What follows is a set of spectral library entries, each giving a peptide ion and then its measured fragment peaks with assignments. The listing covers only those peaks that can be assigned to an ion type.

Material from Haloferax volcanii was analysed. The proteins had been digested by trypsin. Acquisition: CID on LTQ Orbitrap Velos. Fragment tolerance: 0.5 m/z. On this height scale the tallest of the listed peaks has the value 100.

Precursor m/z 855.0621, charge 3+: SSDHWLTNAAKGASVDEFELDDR
613.44:53% b5+
670.43:41% b13++
741.33:89% y13++
812.34:100% y15++
919.80:39% y17++
923.58:57% y7+
1023.93:32% b19++
1038.68:51% y8+
1069.11:31% y19++
1137.95:90% y20++ or b21++
1352.79:69% y12+
Match probability: 99%

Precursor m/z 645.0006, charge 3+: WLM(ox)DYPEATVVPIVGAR
402.30:4% y4+
515.41:3% y5+
553.43:19% b9-H2O++
602.96:100% b10-H2O++
661.55:39% b11++
711.51:46% y7+
712.50:14% y7+ isotope
725.44:7% b5+
726.39:3% b5+ isotope
810.66:9% y8+
811.77:3% y8+ isotope
816.05:15% b14++
1105.73:9% b9-H2O+
1106.62:5% b9-H2O+ isotope
1222.55:5% b10+
1321.76:3% b11+
1322.73:2% b11+ isotope
Match probability: 98%

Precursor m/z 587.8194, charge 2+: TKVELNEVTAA
230.26:24% b2+
361.34:28% y4+
458.41:36% b4+
490.52:38% y5+
537.58:30% y10++
553.41:32% b5-H2O+
814.61:36% b7+
913.71:100% b8+
914.69:41% b8+ isotope
1014.74:80% b9+
Match probability: 99%

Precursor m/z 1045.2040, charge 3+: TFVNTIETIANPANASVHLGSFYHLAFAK
696.00:7% y12++
965.86:68% y18++
1058.06:23% y20++
1140.74:23% y10+
1141.74:8% y10+ isotope
1165.54:61% y22++
1230.10:100% y23++
1253.80:10% y11+
1293.54:7% b24++
1337.04:12% y25++
1443.74:14% y27++
Match probability: 99%